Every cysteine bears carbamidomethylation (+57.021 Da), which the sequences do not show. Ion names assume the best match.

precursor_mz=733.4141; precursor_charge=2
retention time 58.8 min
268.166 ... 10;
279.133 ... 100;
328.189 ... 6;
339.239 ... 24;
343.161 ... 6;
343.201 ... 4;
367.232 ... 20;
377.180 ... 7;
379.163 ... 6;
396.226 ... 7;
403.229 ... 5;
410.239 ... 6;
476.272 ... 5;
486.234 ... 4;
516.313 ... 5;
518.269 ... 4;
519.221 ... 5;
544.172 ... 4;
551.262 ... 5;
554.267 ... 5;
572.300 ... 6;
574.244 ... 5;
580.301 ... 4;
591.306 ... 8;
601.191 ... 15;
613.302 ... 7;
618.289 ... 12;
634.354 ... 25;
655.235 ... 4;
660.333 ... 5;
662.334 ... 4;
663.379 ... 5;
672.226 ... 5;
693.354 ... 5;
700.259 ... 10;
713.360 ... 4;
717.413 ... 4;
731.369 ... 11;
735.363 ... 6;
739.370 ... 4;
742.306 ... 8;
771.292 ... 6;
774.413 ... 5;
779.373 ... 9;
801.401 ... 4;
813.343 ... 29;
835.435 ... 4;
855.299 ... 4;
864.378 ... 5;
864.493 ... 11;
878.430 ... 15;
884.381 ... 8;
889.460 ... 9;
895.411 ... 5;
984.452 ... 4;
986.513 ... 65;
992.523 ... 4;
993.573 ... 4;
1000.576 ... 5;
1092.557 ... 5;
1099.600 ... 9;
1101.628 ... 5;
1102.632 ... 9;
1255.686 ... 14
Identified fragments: 268.17 -> b3 | 339.24 -> a4 | 367.23 -> b4 | 396.23 -> PNLA internal | 476.27 -> y4 | 662.33 -> y6 | 889.46 -> y8 | 986.51 -> y9 | 1099.60 -> y10 | 1255.69 -> y12
Hits:
#1 [+26.0157]-LAGVIPNLADTVEK [0.90]
PTMs: an acetaldehyde adduct on the N-terminus
Measured neutral mass: 1464.814 Da

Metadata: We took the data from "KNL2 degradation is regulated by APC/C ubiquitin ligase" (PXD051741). Sample source (organism): Arabidopsis thaliana. Recorded for this sample: extract: IgG bead affinity purification, in-gel tryptic digest. Digest: trypsin. Instrument of acquisition: maXis.